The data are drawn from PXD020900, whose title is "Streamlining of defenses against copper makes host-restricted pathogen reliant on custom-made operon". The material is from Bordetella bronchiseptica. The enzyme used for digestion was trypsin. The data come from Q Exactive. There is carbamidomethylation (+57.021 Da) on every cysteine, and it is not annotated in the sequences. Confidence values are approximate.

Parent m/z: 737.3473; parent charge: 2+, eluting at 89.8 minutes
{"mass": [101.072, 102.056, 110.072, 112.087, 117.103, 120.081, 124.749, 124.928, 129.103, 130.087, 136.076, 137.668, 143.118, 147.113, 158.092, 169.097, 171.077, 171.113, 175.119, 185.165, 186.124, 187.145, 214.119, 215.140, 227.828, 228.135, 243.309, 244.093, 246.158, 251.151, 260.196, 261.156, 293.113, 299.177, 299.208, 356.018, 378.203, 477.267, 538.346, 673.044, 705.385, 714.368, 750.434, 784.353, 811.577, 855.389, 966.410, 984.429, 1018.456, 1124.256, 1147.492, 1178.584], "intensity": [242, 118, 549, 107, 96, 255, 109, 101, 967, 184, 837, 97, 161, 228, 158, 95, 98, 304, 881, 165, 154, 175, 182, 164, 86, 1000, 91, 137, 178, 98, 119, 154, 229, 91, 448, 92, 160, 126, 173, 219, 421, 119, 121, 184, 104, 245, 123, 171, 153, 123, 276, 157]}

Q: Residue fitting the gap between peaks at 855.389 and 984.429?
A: The gap comes to 129.040. The residue that fits is glutamate (E), residue mass 129.043.

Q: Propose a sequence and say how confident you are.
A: LGGVYEAGSSYENK
Match confidence: 99%

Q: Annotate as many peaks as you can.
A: 102.06 (imm E), 129.10 (y1-H2O), 130.09 (y1-NH3), 136.08 (imm Y), 143.12 (a2), 147.11 (y1), 171.11 (b2), 214.12 (int. GGV), 228.14 (b3), 261.16 (y2), 784.35 (y7), 855.39 (y8), 966.41 (y9-H2O), 984.43 (y9), 1147.49 (y10)

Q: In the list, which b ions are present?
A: b2 and b3.

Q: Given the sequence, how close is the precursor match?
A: The calculated value is m/z 737.3464, and the resulting error is +1.2 ppm.

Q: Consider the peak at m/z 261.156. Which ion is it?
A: Ion: y2. m/z: 261.156. Corresponds to the last 2 residues (NK), charge 1+.

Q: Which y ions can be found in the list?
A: y1, y2, y7, y8, y9 and y10.